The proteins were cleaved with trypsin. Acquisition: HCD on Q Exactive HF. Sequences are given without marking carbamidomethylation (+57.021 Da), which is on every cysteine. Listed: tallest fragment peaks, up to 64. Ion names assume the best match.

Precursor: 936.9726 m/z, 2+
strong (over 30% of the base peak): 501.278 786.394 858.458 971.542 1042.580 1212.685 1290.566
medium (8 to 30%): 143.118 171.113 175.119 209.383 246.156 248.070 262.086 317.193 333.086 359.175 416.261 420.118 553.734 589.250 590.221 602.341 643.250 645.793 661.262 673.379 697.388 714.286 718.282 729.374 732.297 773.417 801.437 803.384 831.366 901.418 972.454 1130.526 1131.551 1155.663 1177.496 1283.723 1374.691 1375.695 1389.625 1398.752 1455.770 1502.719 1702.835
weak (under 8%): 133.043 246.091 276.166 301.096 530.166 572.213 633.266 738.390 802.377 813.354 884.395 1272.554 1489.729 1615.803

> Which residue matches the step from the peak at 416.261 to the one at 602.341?
The two peaks differ by 186.080; this matches tryptophan (W), residue mass 186.079.

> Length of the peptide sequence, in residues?
Number of residues: 19.

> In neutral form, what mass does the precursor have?
Mass (neutral) 1871.931 Da, computed as (m/z − 1.00728) × 2.

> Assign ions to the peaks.
1042.580 [y10]; 858.458 [y8]; 1212.685 [y12]; 971.542 [y9]; 317.193 [y3]; 1283.723 [y13]; 1455.770 [y15]; 1155.663 [y11]; 175.119 [y1]; 673.379 [y6]; 420.118 [internal SCGD]; 602.341 [y5]; 416.261 [y4]; 801.437 [y7]; 1398.752 [y14]; 831.366 [b9]; 248.070 [internal SC]; 143.118 [a2]; 333.086 [internal CGD]; 661.262 [b7]; 171.113 [b2]; 643.250 [b7-18]; 246.156 [y2]; 590.221 [b6]; 1702.835 [y17]; 718.282 [b8]; 133.043 [immonium C(cam)]; 572.213 [b6-18]; 1615.803 [y16]; 813.354 [b9-18]; 633.266 [a7]; 884.395 [b10-18]

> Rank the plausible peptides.
AVSCGDAGLALGQAWVAAR (confidence 99%)

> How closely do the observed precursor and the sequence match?
m/z calculated: 936.9729. Resulting error: -0.3 ppm.

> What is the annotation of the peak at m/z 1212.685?
The ion observed at m/z 1212.685 is y12. It represents the last 12 residues (GLALGQAWVAAR), charge 1+.